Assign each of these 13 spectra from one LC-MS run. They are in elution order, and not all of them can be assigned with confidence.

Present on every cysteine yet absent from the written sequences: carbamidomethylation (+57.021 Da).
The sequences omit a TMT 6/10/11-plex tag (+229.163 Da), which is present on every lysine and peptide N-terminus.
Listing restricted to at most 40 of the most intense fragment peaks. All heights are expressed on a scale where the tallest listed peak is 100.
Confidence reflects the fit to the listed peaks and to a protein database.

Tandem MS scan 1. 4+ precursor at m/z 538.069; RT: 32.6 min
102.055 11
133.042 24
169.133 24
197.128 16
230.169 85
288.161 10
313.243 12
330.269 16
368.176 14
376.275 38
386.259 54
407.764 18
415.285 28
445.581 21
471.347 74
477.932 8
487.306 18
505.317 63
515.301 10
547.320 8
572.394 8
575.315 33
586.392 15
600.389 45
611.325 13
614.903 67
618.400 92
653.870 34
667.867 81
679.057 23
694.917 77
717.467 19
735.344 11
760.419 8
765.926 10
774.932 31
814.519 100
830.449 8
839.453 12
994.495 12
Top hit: unidentified

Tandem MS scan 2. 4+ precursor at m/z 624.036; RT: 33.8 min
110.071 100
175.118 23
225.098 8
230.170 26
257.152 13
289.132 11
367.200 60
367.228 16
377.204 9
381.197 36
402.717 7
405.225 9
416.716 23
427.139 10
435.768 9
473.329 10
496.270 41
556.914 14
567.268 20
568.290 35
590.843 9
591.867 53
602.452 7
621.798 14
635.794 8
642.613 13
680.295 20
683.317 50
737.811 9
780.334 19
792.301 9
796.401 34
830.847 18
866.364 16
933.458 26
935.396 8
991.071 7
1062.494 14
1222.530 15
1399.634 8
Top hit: no confident match

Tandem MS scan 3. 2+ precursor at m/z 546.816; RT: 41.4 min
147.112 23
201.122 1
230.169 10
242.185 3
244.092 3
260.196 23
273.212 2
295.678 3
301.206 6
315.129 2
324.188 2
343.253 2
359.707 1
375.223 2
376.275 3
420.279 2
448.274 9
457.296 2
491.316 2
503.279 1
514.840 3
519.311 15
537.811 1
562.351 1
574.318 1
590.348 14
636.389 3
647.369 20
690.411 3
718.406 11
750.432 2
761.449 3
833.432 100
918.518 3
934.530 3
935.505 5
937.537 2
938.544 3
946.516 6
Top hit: AFEILDR
Assignment confidence: outside chance, 30%
Could also be: none of these (favoured, 70%)
Assigned peaks: {"230.169": "intact tag", "273.212": "a1", "301.206": "b1", "420.279": "a2", "448.274": "b2", "537.811": "precursor-H2O++", "690.411": "b4", "918.518": "b6"}

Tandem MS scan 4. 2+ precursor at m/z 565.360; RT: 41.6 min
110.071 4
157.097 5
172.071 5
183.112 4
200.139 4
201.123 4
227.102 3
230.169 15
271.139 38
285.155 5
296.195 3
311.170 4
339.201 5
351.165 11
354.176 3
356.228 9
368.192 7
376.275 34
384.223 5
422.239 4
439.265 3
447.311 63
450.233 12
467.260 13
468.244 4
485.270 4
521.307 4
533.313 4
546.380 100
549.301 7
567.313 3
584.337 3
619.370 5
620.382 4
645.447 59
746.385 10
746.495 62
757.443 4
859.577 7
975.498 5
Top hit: none found

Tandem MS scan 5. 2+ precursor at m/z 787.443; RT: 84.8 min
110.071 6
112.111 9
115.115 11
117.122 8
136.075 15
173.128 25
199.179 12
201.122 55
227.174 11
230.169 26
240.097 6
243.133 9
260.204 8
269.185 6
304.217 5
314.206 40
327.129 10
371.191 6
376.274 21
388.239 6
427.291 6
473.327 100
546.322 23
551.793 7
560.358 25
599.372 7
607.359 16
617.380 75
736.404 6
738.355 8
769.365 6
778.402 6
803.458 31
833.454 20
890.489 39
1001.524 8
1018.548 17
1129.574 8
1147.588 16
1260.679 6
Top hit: none found

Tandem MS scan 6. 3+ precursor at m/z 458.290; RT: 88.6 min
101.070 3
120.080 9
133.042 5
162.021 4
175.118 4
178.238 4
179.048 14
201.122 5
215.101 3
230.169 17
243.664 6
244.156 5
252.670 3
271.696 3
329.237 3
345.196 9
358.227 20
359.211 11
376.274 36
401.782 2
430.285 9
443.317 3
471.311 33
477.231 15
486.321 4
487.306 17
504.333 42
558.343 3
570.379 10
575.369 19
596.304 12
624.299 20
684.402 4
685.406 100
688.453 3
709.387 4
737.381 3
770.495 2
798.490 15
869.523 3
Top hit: IQVLDAQK
Assignment confidence: outside chance, 25%
Could also be: IQVLADQK (outside chance, 25%); VDGLAALQK (outside chance, 10%); none of these (uncertain, 40%)
Assigned peaks (first sequence): {"101.070": "imm Q", "230.169": "intact tag", "244.156": "y2-NH3++", "252.670": "y2++", "376.274": "y1", "443.317": "a2", "471.311": "b2", "486.321": "y2-H2O", "487.306": "y2-NH3", "504.333": "y2", "558.343": "y3-NH3", "570.379": "b3", "575.369": "y3", "770.495": "a5", "798.490": "b5", "869.523": "b6"}

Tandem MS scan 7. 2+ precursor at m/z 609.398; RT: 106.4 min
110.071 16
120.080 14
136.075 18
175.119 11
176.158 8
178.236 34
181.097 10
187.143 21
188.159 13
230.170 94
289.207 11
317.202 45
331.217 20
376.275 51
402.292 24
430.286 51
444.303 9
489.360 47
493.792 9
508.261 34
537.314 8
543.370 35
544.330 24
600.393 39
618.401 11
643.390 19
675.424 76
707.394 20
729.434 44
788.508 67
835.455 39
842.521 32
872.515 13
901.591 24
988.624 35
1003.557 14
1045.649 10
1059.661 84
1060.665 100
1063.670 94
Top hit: SILGELK
Assignment confidence: probable, 95%
Could also be: none close
Assigned peaks: {"230.170": "intact tag", "289.207": "a1", "317.202": "b1", "376.275": "y1", "402.292": "a2", "430.286": "b2", "489.360": "y2", "543.370": "b3", "600.393": "b4", "618.401": "y3", "675.424": "y4", "729.434": "b5", "788.508": "y5", "842.521": "b6", "901.591": "y6"}

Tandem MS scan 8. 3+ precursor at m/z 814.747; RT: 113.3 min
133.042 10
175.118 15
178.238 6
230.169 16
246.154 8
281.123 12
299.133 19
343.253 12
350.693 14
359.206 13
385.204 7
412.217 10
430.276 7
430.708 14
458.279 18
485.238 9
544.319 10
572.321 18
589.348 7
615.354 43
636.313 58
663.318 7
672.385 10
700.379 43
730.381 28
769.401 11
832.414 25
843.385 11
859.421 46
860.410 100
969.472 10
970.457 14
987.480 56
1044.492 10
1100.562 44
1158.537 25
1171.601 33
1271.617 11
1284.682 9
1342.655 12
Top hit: none found

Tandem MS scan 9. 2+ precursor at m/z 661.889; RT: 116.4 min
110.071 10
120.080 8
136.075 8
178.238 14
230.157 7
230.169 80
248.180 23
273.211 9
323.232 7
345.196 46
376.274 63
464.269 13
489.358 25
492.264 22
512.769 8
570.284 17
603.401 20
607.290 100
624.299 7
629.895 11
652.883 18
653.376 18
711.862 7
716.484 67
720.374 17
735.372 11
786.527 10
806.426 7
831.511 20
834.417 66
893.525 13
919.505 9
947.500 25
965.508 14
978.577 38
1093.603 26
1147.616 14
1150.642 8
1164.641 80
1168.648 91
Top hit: DFEVNIK
Assignment confidence: outside chance, 20%
Could also be: DEFVNIK (outside chance, 15%); none of these (favoured, 65%)
Two adjacent residues could be the other way round.
Assigned peaks (first sequence): {"120.080": "imm F", "230.169": "intact tag", "345.196": "b1", "376.274": "y1", "464.269": "a2", "489.358": "y2", "492.264": "b2", "603.401": "y3", "652.883": "precursor-H2O++", "653.376": "precursor-NH3++", "720.374": "b4", "806.426": "a5", "831.511": "y5", "834.417": "b5", "919.505": "a6", "947.500": "b6", "978.577": "y6"}

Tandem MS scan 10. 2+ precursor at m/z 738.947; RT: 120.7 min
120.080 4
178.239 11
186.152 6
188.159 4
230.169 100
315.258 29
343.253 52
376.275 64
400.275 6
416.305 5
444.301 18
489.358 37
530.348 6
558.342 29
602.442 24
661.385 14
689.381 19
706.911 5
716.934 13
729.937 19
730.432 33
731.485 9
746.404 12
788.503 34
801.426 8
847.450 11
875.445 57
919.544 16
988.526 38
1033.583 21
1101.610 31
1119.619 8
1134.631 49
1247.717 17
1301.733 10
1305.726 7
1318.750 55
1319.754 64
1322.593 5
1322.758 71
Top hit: AAVSMAEVLK
Assignment confidence: uncertain, 50%
Could also be: none of these (uncertain, 50%)
Assigned peaks: {"230.169": "intact tag", "376.275": "y1", "489.358": "y2", "530.348": "a4", "558.342": "b4", "661.385": "a5", "689.381": "b5", "729.937": "precursor-H2O++", "730.432": "precursor-NH3++", "788.503": "y5", "919.544": "y6", "988.526": "b8", "1101.610": "b9"}

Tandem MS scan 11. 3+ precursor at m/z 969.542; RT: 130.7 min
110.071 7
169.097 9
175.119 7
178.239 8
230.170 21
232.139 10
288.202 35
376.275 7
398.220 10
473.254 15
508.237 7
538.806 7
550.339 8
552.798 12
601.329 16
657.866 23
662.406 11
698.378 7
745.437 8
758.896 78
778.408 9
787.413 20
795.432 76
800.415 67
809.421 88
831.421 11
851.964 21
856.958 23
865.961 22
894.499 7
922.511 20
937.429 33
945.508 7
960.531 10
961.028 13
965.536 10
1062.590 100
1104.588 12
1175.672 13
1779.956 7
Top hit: none found

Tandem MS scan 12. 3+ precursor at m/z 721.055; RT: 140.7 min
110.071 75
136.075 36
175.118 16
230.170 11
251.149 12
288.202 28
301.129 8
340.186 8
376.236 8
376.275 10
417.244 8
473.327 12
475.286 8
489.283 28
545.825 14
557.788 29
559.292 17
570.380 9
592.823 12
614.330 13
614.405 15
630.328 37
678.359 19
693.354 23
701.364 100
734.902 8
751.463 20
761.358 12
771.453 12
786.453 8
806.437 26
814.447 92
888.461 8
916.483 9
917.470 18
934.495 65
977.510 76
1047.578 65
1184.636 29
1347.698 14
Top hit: unknown

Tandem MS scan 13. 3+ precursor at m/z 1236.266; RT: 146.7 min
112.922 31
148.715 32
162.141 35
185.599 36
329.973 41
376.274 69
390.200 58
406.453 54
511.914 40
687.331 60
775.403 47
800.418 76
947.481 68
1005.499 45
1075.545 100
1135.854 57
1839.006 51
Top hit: no peptide assigned

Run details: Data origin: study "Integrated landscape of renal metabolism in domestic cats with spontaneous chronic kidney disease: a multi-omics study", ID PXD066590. Species sampled: Felis catus. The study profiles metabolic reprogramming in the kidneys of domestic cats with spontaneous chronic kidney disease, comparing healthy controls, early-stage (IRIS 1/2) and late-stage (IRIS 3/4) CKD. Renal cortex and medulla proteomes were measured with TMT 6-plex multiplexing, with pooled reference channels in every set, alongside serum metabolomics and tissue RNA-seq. Protein digestion was performed with trypsin. Acquisition instrument: Orbitrap Fusion Lumos.